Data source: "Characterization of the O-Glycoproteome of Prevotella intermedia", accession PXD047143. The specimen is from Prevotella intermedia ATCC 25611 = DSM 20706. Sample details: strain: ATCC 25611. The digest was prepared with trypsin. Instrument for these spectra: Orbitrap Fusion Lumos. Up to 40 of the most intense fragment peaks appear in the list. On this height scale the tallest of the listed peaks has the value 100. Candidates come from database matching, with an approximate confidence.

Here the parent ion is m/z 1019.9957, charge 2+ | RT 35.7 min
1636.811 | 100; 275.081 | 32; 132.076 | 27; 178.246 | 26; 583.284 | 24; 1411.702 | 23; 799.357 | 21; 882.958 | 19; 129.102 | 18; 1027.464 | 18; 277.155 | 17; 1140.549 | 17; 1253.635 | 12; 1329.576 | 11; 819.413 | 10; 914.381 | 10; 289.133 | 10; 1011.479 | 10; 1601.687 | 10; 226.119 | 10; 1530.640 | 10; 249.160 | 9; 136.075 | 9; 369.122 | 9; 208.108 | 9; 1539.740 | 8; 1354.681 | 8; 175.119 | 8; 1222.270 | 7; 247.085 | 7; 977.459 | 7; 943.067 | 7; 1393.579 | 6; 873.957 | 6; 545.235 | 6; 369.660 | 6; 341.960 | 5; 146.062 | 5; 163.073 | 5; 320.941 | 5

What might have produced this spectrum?
NC(cam)KPQGTIIIDTDSFSSR
Match probability: 99%
Next best: none found

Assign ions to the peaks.
y(15): 1636.811
b(2): 275.081
y(5): 583.284
y(13): 1411.702
y(7): 799.357
y(16) 2+: 882.958
y(9): 1027.464
y(10): 1140.549
y(11): 1253.635
y(8): 914.381
int C(cam)K: 289.133
precursor-NH3 2+: 1011.479
int PQ: 226.119
y(12): 1354.681
y(1): 175.119
a(2): 247.085
y(16)-H2O 2+: 873.957

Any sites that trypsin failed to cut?
Count: 0.

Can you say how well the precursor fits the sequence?
That is an error of -1.0 ppm, since the calculated m/z is 1019.9968.